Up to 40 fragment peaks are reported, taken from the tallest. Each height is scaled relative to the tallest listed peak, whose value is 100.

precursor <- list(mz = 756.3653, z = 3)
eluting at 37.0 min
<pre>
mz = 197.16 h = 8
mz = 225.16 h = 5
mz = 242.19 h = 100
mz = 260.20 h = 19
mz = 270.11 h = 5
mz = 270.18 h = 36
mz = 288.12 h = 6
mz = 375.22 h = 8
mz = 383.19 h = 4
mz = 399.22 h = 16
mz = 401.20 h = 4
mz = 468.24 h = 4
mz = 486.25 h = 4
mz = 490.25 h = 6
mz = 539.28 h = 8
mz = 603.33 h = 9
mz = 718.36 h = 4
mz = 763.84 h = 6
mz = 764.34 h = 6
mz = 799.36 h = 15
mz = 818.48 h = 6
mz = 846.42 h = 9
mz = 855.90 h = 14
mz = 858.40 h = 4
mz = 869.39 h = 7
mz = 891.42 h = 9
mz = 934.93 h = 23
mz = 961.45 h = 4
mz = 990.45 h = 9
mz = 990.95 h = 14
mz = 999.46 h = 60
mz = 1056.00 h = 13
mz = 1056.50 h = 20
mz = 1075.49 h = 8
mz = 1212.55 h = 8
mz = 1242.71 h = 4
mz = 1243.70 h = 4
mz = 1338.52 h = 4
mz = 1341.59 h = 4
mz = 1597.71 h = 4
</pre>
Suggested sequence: (cam)-VLESAIANAEHNDGADIDDLK
Posterior probability: 80%
Competing matches: none
Ion assignments:
<pre>
mz = 197.16 h = 8 ann = n/a
mz = 225.16 h = 5 ann = n/a
mz = 242.19 h = 100 ann = a2
mz = 260.20 h = 19 ann = y2
mz = 270.11 h = 5 ann = internal-ESA-H2O
mz = 270.18 h = 36 ann = b2
mz = 288.12 h = 6 ann = internal-ESA
mz = 375.22 h = 8 ann = y3
mz = 383.19 h = 4 ann = n/a
mz = 399.22 h = 16 ann = b3
mz = 401.20 h = 4 ann = internal-LESA
mz = 468.24 h = 4 ann = b4-H2O
mz = 486.25 h = 4 ann = b4
mz = 490.25 h = 6 ann = y4
mz = 539.28 h = 8 ann = b5-H2O
mz = 603.33 h = 9 ann = y5
mz = 718.36 h = 4 ann = y6
mz = 763.84 h = 6 ann = y14++
mz = 764.34 h = 6 ann = y14++ 13C
mz = 799.36 h = 15 ann = y15++
mz = 818.48 h = 6 ann = n/a
mz = 846.42 h = 9 ann = y8
mz = 855.90 h = 14 ann = y16++
mz = 858.40 h = 4 ann = n/a
mz = 869.39 h = 7 ann = n/a
mz = 891.42 h = 9 ann = y17++
mz = 934.93 h = 23 ann = y18++
mz = 961.45 h = 4 ann = y9
mz = 990.45 h = 9 ann = y19-H2O++
mz = 990.95 h = 14 ann = y19-NH3++
mz = 999.46 h = 60 ann = y19++
mz = 1056.00 h = 13 ann = y20++
mz = 1056.50 h = 20 ann = y20++ 13C
mz = 1075.49 h = 8 ann = y10
mz = 1212.55 h = 8 ann = y11
mz = 1242.71 h = 4 ann = n/a
mz = 1243.70 h = 4 ann = n/a
mz = 1338.52 h = 4 ann = n/a
mz = 1341.59 h = 4 ann = y12
mz = 1597.71 h = 4 ann = y15
</pre>

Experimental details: Conditions of this sample: method: data-dependent acquisition. Digestion was done with trypsin. Dissociation method: HCD.